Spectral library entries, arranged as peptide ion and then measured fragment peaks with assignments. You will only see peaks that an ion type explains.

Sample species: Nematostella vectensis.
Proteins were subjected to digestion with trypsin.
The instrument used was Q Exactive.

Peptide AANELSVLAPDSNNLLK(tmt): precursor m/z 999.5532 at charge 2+
143.081 -> I=118 = b2
230.169 -> I=965 = cleaved tag
257.122 -> I=161 = b3
300.190 -> I=92 = internal LSV
315.128 -> I=199 = internal ANE
339.165 -> I=103 = internal NEL-H2O
357.175 -> I=193 = internal NEL
376.274 -> I=999 = y1
386.166 -> I=266 = b4
489.357 -> I=339 = y2
499.250 -> I=96 = b5
602.441 -> I=224 = y3
667.339 -> I=160 = b7-H2O
716.481 -> I=117 = y4
917.558 -> I=353 = y6
1112.607 -> I=126 = y8-NH3
1129.637 -> I=968 = y8
1183.640 -> I=84 = y9-NH3
1200.673 -> I=353 = y9
1313.759 -> I=221 = y10
ID confidence: very strong

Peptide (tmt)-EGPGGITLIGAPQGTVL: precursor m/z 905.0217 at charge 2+
101.071 -> I=60 = imm Q
171.112 -> I=25 = internal GI
173.128 -> I=65 = internal TV-CO
186.086 -> I=40 = internal QG
198.123 -> I=151 = internal PQ-CO
201.123 -> I=64 = internal TV
226.118 -> I=999 = internal PQ
230.169 -> I=167 = cleaved tag
240.133 -> I=115 = internal GTV-H2O
258.143 -> I=27 = internal GTV
269.124 -> I=137 = internal GPGG
283.139 -> I=402 = internal PQG
287.133 -> I=32 = internal QGT
325.185 -> I=25 = internal PGGI
331.217 -> I=39 = a1
354.177 -> I=33 = internal GAPQ
359.212 -> I=151 = b1
384.186 -> I=266 = internal PQGT
416.233 -> I=102 = b2
483.254 -> I=100 = internal PQGTV
570.307 -> I=62 = b4
596.338 -> I=83 = y6-H2O
614.348 -> I=300 = y6
627.328 -> I=186 = b5
712.417 -> I=154 = a6
740.411 -> I=304 = b6
813.464 -> I=42 = a7
823.448 -> I=350 = b7-H2O
841.459 -> I=579 = b7
926.546 -> I=109 = a8
936.532 -> I=279 = b8-H2O
954.543 -> I=580 = b8
1039.633 -> I=47 = a9
1067.626 -> I=369 = b9
1124.648 -> I=442 = b10
1167.690 -> I=115 = a11
1195.684 -> I=368 = b11
ID confidence: very strong

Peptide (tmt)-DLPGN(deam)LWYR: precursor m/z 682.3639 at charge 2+
112.087 -> I=140 = imm R-NH3
136.075 -> I=398 = imm Y
158.092 -> I=147 = y1-NH3
159.091 -> I=501 = imm W
175.118 -> I=999 = y1
230.169 -> I=704 = cleaved tag
270.107 -> I=127 = internal PGN(deam)
272.173 -> I=42 = internal LW-CO
300.170 -> I=56 = internal LW
321.155 -> I=273 = y2-NH3
338.181 -> I=89 = y2
345.196 -> I=810 = b1
430.285 -> I=196 = a2
458.280 -> I=461 = b2
507.231 -> I=55 = y3-NH3
524.259 -> I=78 = y3
612.353 -> I=76 = b4
620.313 -> I=56 = y4-NH3
637.343 -> I=708 = y4
673.351 -> I=58 = precursor-H2O++
727.380 -> I=921 = b5
809.391 -> I=45 = y6
840.463 -> I=372 = b6
889.413 -> I=51 = y7-NH3
906.444 -> I=397 = y7
998.544 -> I=72 = a7
1019.525 -> I=472 = y8
1026.537 -> I=115 = b7
ID confidence: very strong

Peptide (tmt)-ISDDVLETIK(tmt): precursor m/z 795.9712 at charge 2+
102.055 -> I=109 = imm E
230.169 -> I=999 = cleaved tag
243.133 -> I=69 = internal LE
315.258 -> I=237 = a1
343.253 -> I=229 = b1
376.275 -> I=563 = y1
489.359 -> I=122 = y2
545.312 -> I=202 = b3
590.406 -> I=208 = y3
660.337 -> I=502 = b4
719.446 -> I=125 = y4
759.407 -> I=203 = b5
786.965 -> I=129 = precursor-H2O++
832.534 -> I=131 = y5
872.489 -> I=152 = b6
931.599 -> I=135 = y6
1001.533 -> I=170 = b7
1046.627 -> I=143 = y7
1084.565 -> I=99 = b8-H2O
1102.577 -> I=120 = b8
1197.646 -> I=53 = b9-H2O
1215.661 -> I=48 = b9
1248.687 -> I=168 = y9
ID confidence: very strong

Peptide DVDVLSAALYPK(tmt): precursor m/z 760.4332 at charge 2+
136.075 -> I=37 = imm Y
185.164 -> I=15 = internal VL-CO
187.107 -> I=154 = a2
201.123 -> I=19 = internal LS
213.159 -> I=20 = internal VL
215.102 -> I=217 = b2
230.113 -> I=43 = internal SAA
230.169 -> I=178 = cleaved tag
272.159 -> I=17 = internal LSA
300.191 -> I=13 = internal VLS
314.170 -> I=28 = internal VDV
328.185 -> I=34 = internal DVL
330.128 -> I=366 = b3
343.197 -> I=35 = internal LSAA
376.275 -> I=240 = y1
401.202 -> I=56 = a4
429.196 -> I=92 = b4
473.327 -> I=999 = y2
542.280 -> I=27 = b5
618.378 -> I=24 = y3-H2O
636.390 -> I=222 = y3
682.335 -> I=14 = b7-H2O
749.473 -> I=114 = y4
771.384 -> I=21 = b8
820.510 -> I=89 = y5
891.548 -> I=38 = y6
978.579 -> I=75 = y7
1091.658 -> I=26 = y8
ID confidence: very strong